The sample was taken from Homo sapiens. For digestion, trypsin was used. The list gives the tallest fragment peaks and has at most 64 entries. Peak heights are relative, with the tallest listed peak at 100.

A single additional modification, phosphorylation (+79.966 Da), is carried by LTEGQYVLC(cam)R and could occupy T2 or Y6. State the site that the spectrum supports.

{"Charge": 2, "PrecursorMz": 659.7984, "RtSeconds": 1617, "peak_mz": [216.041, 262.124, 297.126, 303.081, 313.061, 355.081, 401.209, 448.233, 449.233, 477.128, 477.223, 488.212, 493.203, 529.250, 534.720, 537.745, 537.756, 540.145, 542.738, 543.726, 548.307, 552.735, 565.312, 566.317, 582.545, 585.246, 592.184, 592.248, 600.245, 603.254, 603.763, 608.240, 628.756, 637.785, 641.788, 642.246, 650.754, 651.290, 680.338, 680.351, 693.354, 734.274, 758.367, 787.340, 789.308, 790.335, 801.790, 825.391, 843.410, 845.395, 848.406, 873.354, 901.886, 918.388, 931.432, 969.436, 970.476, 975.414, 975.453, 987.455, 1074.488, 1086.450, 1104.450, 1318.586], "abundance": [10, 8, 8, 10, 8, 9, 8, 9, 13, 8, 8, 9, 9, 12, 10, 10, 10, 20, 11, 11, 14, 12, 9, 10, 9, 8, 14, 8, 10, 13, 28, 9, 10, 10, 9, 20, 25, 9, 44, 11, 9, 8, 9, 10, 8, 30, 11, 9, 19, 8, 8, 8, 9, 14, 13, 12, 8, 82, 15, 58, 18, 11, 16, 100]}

Judged by y5 at 790.335, y7 at 975.414 and y8 at 1104.450, the fit is to Y6 and not to T2. The modification resides on Y6; written in full, LTEGQY(ph)VLC(cam)R.

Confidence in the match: very high, 99%
Annotated peaks:
immonium Y(ph)	216.041
b4	401.209
y3	448.233
y7++	488.212
y8-H2O++	543.726
y8++	552.735
y9++	603.254
parent-NH3++	651.290
y5	790.335
y6	918.388
y7	975.414
y8-H2O	1086.450
y8	1104.450
parent	1318.586